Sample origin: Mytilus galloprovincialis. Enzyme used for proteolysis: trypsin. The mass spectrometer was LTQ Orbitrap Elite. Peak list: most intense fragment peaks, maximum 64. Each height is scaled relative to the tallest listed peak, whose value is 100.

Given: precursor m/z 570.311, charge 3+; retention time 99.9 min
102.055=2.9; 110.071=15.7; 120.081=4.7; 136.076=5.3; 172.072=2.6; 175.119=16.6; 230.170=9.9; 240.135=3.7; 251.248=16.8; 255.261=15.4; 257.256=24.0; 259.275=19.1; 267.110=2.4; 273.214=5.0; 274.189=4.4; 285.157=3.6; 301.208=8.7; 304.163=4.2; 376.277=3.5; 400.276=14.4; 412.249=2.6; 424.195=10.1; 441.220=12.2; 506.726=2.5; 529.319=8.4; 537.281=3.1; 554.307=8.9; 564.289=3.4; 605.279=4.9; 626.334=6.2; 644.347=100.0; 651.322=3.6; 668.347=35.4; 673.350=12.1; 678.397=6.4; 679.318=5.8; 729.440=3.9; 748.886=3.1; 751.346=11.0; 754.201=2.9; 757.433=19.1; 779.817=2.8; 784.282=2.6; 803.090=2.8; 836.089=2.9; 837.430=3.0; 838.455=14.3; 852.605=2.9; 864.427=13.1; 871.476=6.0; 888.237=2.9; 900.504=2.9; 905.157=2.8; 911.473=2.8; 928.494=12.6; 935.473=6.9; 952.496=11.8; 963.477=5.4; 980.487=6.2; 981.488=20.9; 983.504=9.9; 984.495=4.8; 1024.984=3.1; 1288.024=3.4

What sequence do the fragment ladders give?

Given a precursor m/z of 570.311 and a charge of 3+, the neutral mass equals 1707.911 Da.

Reading from the C-terminal end, the y series starts at water plus a proton (19.018):
y1 175.119: +156.101 = R
y2 304.163: +129.044 = E
y3 441.220: +137.057 = H
y4 554.307: +113.087 = L/I
y5 668.347: +114.040 = N
y7 838.455: +170.108 = a gap that may be A + V, or G + L/I (this step gives no order)
y8 952.496: +114.041 = N
From the last y ion up to MH+: 756.42 = an unassigned stretch

The b series goes from the N-terminus, and its starting value is a proton (1.007):
b1 301.208: +300.201 = A with the terminal +229.16
b2 400.276: +99.068 = V
b3 529.319: +129.043 = E
b4 644.347: +115.028 = D
b5 757.433: +113.086 = L/I
b6 871.476: +114.043 = N
b7 928.494: +57.018 = G

From b 928.494, y 668.347 and the neutral mass: 113.08 = L/I

[+229.1629]-AVEDLNGLNIHER, calculated mass 1707.911 Da, is the peptide that was matched. These steps cannot tell L from I.

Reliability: 99%
Assigned peaks: 175.12 = y1; 304.16 = y2; 441.22 = y3; 554.31 = y4; 668.35 = y5; 838.46 = y7; 952.50 = y8; 301.21 = b1; 400.28 = b2; 529.32 = b3; 644.35 = b4; 757.43 = b5; 871.48 = b6; 928.49 = b7; 424.20 = y3-17; 537.28 = y4-17; 651.32 = y5-17; 935.47 = y8-17; 626.33 = b4-18; 911.47 = b7-17; 273.21 = a1; 729.44 = a5; 900.50 = a7; 172.07 = int NG; 267.11 = int HE; 285.16 = int LNG; 102.06 = imm(E); 110.07 = imm(H); 230.17 = whole tag